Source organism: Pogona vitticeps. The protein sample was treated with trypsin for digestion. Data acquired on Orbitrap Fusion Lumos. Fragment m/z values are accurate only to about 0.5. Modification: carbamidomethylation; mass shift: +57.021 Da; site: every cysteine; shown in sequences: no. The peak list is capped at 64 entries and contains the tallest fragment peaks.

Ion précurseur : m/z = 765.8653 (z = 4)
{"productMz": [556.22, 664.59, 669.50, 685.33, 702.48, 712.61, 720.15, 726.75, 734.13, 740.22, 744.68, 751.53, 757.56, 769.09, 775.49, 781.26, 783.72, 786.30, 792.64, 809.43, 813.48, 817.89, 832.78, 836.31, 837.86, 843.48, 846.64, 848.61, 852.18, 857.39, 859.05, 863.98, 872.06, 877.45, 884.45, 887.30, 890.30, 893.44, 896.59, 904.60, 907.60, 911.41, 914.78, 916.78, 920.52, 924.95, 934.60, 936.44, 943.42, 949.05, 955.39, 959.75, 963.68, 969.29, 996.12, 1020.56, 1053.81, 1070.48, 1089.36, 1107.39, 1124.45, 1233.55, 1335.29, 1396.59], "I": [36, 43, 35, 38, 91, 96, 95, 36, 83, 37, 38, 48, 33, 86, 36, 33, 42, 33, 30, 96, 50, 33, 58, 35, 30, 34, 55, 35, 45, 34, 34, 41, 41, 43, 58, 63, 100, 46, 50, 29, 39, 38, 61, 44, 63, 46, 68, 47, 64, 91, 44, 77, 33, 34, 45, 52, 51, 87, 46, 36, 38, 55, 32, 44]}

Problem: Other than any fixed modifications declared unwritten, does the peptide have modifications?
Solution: No, none.

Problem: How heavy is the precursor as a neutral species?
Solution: M = (m/z − 1.00728) × 4 = 3059.432 Da.

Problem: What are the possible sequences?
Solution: {"AIAHYEQAADYYKGEESNSSANKCLLK": "99%"}

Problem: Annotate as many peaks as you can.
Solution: 1070.48: b10, 769.09: y14^2+, 920.52: b16^2+, 914.78: y16^2+, 884.45: b8, 1233.55: b11, 846.64: y7, 1020.56: y9, 1053.81: y18^2+, 813.48: b7, 1089.36: y19^2+, 996.12: y17^2+, 1396.59: b12, 685.33: b6, 1124.45: y20^2+, 775.49: y6, 556.22: b5, 792.64: y21^3+

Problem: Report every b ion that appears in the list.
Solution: b5, b6, b7, b8, b10, b11, b12 and b16.

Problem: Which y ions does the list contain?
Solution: y6, y7, y9, y14, y16, y17, y18, y19, y20 and y21.